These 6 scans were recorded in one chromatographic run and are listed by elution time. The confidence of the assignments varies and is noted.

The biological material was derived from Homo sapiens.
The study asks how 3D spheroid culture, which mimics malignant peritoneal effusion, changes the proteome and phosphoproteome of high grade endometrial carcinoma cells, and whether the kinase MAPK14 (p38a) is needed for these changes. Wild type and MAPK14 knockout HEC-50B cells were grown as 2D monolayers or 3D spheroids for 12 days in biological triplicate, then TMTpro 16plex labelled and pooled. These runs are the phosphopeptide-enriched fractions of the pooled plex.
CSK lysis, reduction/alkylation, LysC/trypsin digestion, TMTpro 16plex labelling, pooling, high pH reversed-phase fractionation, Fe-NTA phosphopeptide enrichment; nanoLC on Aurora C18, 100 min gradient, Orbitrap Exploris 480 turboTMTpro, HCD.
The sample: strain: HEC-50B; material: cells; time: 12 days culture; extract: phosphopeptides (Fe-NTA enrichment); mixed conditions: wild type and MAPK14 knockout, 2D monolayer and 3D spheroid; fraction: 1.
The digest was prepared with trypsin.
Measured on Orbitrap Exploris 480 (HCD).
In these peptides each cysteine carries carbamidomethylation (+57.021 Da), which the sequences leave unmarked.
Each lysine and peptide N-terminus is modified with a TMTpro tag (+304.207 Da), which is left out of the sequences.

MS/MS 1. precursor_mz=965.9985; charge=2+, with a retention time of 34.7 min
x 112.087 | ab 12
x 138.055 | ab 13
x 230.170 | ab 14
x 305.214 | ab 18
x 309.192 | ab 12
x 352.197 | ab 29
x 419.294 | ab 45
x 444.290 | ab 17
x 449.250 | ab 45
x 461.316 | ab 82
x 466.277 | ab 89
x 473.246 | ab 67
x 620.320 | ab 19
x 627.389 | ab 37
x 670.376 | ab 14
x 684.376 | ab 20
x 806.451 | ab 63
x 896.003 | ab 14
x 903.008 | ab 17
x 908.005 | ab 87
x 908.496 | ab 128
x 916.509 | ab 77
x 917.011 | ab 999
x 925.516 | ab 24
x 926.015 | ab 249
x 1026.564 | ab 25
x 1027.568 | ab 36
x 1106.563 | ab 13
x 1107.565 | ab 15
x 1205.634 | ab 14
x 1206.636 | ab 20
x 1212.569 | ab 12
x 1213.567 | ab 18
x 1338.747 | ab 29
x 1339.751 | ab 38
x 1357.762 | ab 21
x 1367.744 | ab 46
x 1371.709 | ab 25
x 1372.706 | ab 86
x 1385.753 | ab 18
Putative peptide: RPS[+79.9663]VNGEPGSVPPPR selected as M+1
Match probability: 90%
Other possibilities: none
Peak identities: 112.087 (imm(R-NH3)), 305.214 (cleaved tag), 352.197 (y3-NH3), 449.250 (y4-NH3), 461.316 (b1), 466.277 (y4), 627.389 (b3-H3PO4), 806.451 (y8), 916.509 (prec-H3PO4^2), 917.011 (prec-H3PO4^2 isotope), 1026.564 (b7-H3PO4), 1027.568 (b7-H3PO4 isotope), 1106.563 (y11), 1107.565 (y11 isotope), 1205.634 (y12), 1206.636 (y12 isotope), 1371.709 (y14-H3PO4), 1372.706 (y14-H3PO4 isotope)

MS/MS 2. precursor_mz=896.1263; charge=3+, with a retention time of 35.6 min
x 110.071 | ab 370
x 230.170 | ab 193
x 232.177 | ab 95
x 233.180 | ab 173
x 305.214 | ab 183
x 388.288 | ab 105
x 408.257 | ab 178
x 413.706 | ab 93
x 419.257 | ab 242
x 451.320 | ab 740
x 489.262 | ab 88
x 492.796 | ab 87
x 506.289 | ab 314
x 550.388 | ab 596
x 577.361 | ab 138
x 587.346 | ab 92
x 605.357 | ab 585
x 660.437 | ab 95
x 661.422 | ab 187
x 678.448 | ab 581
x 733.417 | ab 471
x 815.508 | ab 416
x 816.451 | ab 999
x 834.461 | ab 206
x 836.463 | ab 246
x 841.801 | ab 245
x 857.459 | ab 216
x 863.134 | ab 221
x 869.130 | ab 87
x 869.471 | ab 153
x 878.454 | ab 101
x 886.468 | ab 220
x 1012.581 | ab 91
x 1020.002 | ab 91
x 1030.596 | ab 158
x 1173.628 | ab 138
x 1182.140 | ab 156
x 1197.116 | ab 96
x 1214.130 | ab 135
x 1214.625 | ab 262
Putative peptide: NSVQT[+79.9663]PVENSTNSQHQVK selected as M+1
Match probability: 70%
Other possibilities: NSVQTPVENS[+79.9663]TNSQHQVK selected as M+1 (confidence 10%); NSVQTPVENSTNS[+79.9663]QHQVK selected as M+1 (confidence 10%)
The site of the modification is ambiguous.
Peak identities for the leading candidate: 110.071 (imm(H)), 305.214 (cleaved tag), 408.257 (y4^2), 419.257 (b1), 451.320 (y1), 489.262 (b2-NH3), 506.289 (b2), 550.388 (y2), 577.361 (a3), 587.346 (b3-H2O), 605.357 (b3), 660.437 (y3-H2O), 661.422 (y3-NH3), 678.448 (y3), 733.417 (b4), 815.508 (y4), 816.451 (b5-H3PO4), 863.134 (prec-H3PO4^3), 886.468 (y13^2), 1012.581 (b7-H3PO4), 1030.596 (y6)

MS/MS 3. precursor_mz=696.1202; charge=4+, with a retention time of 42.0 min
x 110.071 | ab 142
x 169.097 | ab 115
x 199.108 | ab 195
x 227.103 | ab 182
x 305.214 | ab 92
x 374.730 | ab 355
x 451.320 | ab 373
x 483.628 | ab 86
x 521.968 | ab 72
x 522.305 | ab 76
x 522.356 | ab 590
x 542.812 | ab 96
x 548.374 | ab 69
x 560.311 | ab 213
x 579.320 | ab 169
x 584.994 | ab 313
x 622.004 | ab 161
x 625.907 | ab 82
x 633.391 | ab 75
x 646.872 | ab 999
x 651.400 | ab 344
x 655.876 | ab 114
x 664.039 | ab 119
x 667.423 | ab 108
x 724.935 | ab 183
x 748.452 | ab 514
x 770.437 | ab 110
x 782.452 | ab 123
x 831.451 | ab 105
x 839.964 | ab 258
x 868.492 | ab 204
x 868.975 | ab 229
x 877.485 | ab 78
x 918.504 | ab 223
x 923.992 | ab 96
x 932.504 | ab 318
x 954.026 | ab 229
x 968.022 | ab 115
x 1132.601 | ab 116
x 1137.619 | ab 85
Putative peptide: RPLRPQVVT[+79.9663]DDDGQAPEAK selected as M+1
Match probability: 99%
Other possibilities: none
Peak identities: 169.097 (AP internal), 199.108 (PE-CO internal), 227.103 (PE internal), 305.214 (cleaved tag), 374.730 (y4^2), 451.320 (y1), 522.356 (y2), 625.907 (b8^2), 633.391 (y3-H2O), 651.400 (y3), 667.423 (b9-H3PO4^2), 724.935 (b10-H3PO4^2), 748.452 (y4), 782.452 (b11-H3PO4^2), 839.964 (b12-H3PO4^2), 932.504 (b14-H3PO4^2), 968.022 (b15-H3PO4^2)

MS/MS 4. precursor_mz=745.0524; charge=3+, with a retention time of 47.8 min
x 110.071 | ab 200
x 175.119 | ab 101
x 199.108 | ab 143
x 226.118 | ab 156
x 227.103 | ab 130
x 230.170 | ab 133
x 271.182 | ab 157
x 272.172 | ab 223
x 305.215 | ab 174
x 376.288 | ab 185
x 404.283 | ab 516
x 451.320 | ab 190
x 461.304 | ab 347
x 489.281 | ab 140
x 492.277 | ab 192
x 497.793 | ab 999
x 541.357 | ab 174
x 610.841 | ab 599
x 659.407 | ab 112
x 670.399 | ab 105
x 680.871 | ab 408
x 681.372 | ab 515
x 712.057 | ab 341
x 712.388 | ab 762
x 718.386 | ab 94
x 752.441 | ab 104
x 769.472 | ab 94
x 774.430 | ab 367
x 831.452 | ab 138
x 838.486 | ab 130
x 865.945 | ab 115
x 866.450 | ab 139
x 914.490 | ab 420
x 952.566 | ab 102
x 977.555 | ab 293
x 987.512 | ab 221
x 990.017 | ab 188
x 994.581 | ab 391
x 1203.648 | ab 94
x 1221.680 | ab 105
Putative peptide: VGPTDGT[+79.9663]PEPQVELRPR selected as M+1
Match probability: 99%
Other possibilities: none
Peak identities: 175.119 (y1), 199.108 (PT internal), 226.118 (PQ internal), 227.103 (PE internal), 271.182 (y4^2), 272.172 (y2), 305.215 (cleaved tag), 376.288 (a1), 404.283 (b1), 461.304 (b2), 489.281 (y8-NH3^2), 497.793 (y8^2), 541.357 (y4), 610.841 (y10^2), 659.407 (b4), 670.399 (y5), 680.871 (y12-H3PO4^2), 681.372 (y12-H3PO4^2 isotope), 712.057 (prec-H3PO4^3), 712.388 (prec-H3PO4^3 isotope), 752.441 (y6-NH3), 769.472 (y6), 774.430 (b5), 831.452 (b6), 865.945 (y16-H3PO4^2), 866.450 (y16-H3PO4^2 isotope), 914.490 (b7-H3PO4), 977.555 (y8-NH3), 994.581 (y8), 1203.648 (y10-NH3)

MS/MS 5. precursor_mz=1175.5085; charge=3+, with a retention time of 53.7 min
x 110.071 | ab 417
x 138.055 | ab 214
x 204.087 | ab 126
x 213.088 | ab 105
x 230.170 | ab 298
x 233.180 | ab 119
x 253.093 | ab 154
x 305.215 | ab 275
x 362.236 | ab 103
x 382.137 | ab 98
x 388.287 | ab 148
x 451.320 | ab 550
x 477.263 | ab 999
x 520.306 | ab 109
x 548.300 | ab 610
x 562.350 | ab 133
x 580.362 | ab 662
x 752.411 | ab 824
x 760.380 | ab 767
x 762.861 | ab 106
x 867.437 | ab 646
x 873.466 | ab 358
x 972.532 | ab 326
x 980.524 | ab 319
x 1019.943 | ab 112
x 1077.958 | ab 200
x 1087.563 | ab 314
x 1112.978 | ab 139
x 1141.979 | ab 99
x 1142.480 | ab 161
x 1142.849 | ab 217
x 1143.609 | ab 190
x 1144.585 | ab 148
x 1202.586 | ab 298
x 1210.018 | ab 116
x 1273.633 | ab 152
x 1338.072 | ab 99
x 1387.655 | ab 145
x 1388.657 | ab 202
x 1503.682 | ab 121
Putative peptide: GDAPDLVDDGEDES[+79.9663]AEHDEYIDGDEK selected as M+1
Match probability: 99%
Other possibilities: none
Peak identities: 110.071 (imm(H)), 213.088 (PD internal), 253.093 (HD internal), 305.215 (cleaved tag), 362.236 (b1), 382.137 (EHD internal), 451.320 (y1), 477.263 (b2), 520.306 (a3), 548.300 (b3), 562.350 (y2-H2O), 580.362 (y2), 752.411 (y4), 760.380 (b5), 762.861 (y10^2), 867.437 (y5), 873.466 (b6), 972.532 (b7), 980.524 (y6), 1019.943 (b17-H3PO4^2), 1087.563 (b8), 1141.979 (b19-H3PO4^2), 1142.480 (b19-H3PO4^2 isotope), 1202.586 (b9), 1387.655 (y9), 1388.657 (b11), 1503.682 (b12)

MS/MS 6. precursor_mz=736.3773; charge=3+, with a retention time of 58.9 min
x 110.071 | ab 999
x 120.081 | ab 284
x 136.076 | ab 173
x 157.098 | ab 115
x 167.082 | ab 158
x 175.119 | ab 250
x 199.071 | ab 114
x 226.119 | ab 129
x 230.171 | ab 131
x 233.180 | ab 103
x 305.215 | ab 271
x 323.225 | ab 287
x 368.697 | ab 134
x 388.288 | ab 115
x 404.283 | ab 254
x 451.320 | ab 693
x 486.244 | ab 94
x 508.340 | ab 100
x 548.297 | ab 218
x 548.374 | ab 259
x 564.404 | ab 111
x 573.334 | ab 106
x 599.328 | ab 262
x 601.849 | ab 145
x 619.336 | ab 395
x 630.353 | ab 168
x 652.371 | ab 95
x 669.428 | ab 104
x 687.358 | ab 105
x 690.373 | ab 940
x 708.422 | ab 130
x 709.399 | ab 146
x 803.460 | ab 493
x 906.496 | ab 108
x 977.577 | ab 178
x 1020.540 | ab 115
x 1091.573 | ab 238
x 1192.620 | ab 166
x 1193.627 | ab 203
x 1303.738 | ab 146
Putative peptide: ENAALLTANGLHLS[+79.9663]QNR selected as M+1
Match probability: 90%
Other possibilities: none
Peak identities: 110.071 (imm(H)), 175.119 (y1), 305.215 (cleaved tag), 368.697 (y6-H3PO4^2), 486.244 (y4-H3PO4), 548.297 (b2), 599.328 (y5-H3PO4), 619.336 (b3), 690.373 (b4), 803.460 (b5), 906.496 (y8-H3PO4), 1020.540 (y9-H3PO4), 1091.573 (y10-H3PO4), 1192.620 (y11-H3PO4), 1193.627 (y11-H3PO4 isotope)